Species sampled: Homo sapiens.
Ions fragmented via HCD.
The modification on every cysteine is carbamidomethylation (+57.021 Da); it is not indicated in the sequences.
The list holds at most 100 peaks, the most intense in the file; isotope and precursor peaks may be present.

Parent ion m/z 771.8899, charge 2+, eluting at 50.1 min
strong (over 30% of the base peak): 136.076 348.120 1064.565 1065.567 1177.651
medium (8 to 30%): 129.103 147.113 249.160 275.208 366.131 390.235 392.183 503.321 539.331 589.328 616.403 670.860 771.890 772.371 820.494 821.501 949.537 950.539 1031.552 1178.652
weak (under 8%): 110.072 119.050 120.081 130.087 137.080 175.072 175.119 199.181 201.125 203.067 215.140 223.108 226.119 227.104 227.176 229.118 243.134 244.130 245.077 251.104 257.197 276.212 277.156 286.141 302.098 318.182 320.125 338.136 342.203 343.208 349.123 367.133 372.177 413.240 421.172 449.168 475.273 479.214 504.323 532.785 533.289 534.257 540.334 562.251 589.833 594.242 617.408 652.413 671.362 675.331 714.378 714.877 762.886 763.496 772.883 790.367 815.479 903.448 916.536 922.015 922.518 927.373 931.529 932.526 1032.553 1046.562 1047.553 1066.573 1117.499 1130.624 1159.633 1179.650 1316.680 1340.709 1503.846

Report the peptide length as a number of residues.
13 residues in total.

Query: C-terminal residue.
That is lysine (K).

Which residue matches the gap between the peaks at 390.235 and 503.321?
The gap is 113.086, which matches leucine or isoleucine (L/I), residue mass 113.084.

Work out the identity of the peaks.
y_1 +K 147.113
y_2 +K 275.208
y_3 +D 390.235
y_4 +L 503.321
y_5 +L 616.403
y_7 +GF 820.494
y_8 +E 949.537
y_8^2 475.273
y_9 +D 1064.565
y_9^2 532.785
y_10 +L 1177.651
y_10^2 589.328
y_11 +Y 1340.709
y_11^2 670.860
y_12^2 +S 714.378
b_2 +DS 203.067
b_3 +Y 366.131
b_4 +L 479.214
b_5 +D 594.242
b_8 +EGF 927.373
y_1-H2O 129.103
y_1-NH3 130.087
y_2-H2O 257.197
y_8-H2O 931.529
y_9-H2O 1046.562
y_10-H2O 1159.633
b_3-H2O 348.120
a_2 175.072
a_3 338.136
parent-H2O^2 762.886
parent^2 771.890
int. LL-CO 199.181
int. LD-CO 201.125
int. SY-CO 223.108
int. LL 227.176
int. LD 229.118
int. DK 244.130
int. DE 245.077
int. YL-CO 249.160
int. SY 251.104
int. YL 277.156
int. DEG 302.098
int. GFL 318.182
int. LLD 342.203
int. YLD 392.183
int. DEGF 449.168
imm F 120.081
imm Y 136.076
imm Y M+1 137.080
y_2 M+1 276.212
int. LLD M+1 343.208
b_3-H2O M+1 349.123
b_3 M+1 367.133
y_4 M+1 504.323
y_9^2 M+1 533.289
y_10^2 M+1 589.833
y_5 M+1 617.408
y_11^2 M+1 671.362
y_12^2 M+1 714.877
y_7 M+1 821.501
y_8-H2O M+1 932.526
y_8 M+1 950.539
y_9 M+1 1065.567
y_9 M+2 1066.573
y_10 M+1 1178.652
y_10 M+2 1179.650

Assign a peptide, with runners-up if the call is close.
DSYLDEGFLLDKK, probability 99%

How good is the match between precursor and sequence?
The theoretical m/z is 771.8879, which gives an error of +2.5 ppm.

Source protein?
T-complex protein 1 subunit beta (CCT2, P78371), residues 211 to 223.